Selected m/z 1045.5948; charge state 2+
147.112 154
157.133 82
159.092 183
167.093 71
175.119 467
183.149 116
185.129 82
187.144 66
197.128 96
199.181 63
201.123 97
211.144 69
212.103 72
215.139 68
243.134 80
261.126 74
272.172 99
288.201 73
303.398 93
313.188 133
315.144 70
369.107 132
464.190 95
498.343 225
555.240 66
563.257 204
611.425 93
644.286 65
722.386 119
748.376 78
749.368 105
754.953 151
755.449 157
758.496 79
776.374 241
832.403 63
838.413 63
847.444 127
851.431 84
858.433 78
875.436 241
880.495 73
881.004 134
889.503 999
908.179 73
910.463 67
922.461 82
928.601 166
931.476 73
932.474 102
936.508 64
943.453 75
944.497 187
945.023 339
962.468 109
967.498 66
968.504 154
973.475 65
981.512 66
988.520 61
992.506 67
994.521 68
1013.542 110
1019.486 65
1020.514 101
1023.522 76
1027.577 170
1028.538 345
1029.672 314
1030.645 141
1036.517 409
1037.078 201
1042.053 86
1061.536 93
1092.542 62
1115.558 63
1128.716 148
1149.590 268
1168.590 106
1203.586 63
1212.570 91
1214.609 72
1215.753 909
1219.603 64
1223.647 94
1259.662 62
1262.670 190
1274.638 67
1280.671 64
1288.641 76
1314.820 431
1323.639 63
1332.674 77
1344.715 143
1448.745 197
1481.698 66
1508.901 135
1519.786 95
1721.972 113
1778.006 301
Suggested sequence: no peptide assigned

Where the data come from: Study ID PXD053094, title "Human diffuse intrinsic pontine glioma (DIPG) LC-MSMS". organism=Homo sapiens. For digestion, trypsin was used. MS2 spectra: HCD, acquired on Q Exactive HF.